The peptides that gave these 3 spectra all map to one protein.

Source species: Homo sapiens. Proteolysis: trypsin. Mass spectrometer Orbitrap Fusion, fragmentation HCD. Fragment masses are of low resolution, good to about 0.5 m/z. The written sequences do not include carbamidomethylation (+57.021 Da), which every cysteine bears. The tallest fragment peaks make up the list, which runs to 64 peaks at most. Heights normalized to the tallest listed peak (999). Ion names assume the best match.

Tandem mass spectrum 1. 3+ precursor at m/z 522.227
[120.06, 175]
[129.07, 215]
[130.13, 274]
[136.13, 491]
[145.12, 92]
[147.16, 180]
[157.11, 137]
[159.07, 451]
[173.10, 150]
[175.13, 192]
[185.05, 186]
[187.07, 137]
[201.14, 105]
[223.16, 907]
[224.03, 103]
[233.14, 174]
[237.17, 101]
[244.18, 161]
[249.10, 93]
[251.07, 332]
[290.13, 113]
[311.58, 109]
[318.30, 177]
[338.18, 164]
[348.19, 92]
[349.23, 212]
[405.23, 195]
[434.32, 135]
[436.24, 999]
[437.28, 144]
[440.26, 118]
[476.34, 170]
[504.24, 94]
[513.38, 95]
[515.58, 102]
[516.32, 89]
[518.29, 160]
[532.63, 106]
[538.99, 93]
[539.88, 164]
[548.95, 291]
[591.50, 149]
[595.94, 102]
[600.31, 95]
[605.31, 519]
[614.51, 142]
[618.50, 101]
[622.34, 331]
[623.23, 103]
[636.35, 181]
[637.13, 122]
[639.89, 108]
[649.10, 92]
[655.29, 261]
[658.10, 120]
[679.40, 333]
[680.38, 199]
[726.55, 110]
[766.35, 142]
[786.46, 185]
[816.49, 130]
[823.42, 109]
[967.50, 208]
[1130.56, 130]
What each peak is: y1+ at 175.13 | y3+ at 349.23 | y4+ at 436.24 | y5+ at 622.34 | y6+ at 679.40 | y7+ at 766.35 | y8+ at 823.42 | y10+ at 967.50 | y11+ at 1130.56 | y12++ at 614.51 | y13++ at 658.10 | b2+ at 251.07 | b3+ at 338.18 | b6+ at 655.29 | y1-H2O+ at 157.11 | y2-H2O+ at 244.18 | b2-H2O+ at 233.14 | a2+ at 223.16 | y5-NH3+ or y12-H2O++ at 605.31 | precursor-H2O+++ at 516.32 | immonium Y at 136.13 | immonium W at 159.07 | y4+ isotope at 437.28 | y5+ isotope at 623.23
Possible identities:
1) SYSPYGSGSGWSSSR (prob. 0.99)

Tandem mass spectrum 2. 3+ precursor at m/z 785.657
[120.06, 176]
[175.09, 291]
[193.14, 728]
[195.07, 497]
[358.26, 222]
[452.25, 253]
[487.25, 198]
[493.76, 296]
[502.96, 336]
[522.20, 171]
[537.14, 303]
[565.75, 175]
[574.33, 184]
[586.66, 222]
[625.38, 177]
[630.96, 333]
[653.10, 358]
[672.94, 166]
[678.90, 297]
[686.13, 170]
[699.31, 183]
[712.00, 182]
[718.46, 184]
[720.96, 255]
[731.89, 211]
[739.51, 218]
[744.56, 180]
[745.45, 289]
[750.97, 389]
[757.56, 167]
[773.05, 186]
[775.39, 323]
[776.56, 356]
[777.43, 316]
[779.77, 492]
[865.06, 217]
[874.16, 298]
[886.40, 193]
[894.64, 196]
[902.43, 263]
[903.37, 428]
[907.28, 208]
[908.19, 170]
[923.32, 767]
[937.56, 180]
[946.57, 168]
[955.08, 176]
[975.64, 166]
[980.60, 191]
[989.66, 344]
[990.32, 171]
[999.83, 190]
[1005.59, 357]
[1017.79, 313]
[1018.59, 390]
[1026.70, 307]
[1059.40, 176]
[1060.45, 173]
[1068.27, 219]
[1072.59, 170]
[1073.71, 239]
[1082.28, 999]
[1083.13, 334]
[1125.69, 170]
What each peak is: y2+ at 193.14 | y6+ at 522.20 | y11+ at 1060.45 | y21++ at 999.83 | b2+ at 195.07 | b3+ at 358.26 | b4+ at 487.25 | b5+ at 574.33 | b8+ at 775.39 | b9+ at 903.37 | b9++ at 452.25 | b10++ at 502.96 | b17++ at 874.16 | b19+++ at 630.96 | b20++ at 989.66 | b21++ at 1017.79 | b22++ at 1082.28 | b23++ at 1125.69 | b23+++ at 750.97 | y2-H2O+ at 175.09 | b9-NH3+ at 886.40 | b12-H2O++ at 565.75 | b15-H2O++ at 731.89 | b17-H2O++ at 865.06 | b20-H2O++ at 980.60 | precursor-H2O+++ at 779.77 | immonium F at 120.06
Possible identities:
1) GHYESGSGQTSGFGQHESGSGQSS (prob. 0.99)

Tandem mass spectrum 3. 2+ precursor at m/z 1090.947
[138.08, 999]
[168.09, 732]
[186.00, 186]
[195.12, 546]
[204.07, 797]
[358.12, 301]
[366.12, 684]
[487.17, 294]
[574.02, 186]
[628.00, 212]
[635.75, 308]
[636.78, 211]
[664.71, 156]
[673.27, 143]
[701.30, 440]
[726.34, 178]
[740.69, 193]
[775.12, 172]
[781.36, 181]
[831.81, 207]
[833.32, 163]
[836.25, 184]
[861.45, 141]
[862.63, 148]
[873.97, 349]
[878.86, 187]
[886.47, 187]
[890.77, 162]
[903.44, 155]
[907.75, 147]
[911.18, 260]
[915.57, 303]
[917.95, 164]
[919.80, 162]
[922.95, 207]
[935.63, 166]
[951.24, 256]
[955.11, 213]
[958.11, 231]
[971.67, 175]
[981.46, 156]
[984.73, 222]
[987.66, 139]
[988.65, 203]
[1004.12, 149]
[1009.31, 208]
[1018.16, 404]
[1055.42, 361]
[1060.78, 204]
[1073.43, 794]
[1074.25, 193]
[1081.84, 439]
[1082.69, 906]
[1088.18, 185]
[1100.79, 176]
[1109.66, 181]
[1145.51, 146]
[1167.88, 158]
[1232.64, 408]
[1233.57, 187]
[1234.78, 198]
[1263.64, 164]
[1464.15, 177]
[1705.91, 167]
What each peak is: y2+ at 204.07 | y7+ at 701.30 | y9+ at 886.47 | b2+ at 195.12 | b3+ at 358.12 | b4+ at 487.17 | b9+ at 903.44 | b17++ at 873.97 | b21++ at 1018.16 | y2-H2O+ at 186.00 | b11-H2O+ or y11-NH3+ at 1073.43 | precursor-H2O++ at 1081.84
Possible identities:
1) GHYESGSGQTSGFGQHESGSGQ (prob. 0.99)

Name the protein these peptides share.
Hornerin (HRNR, Q86YZ3).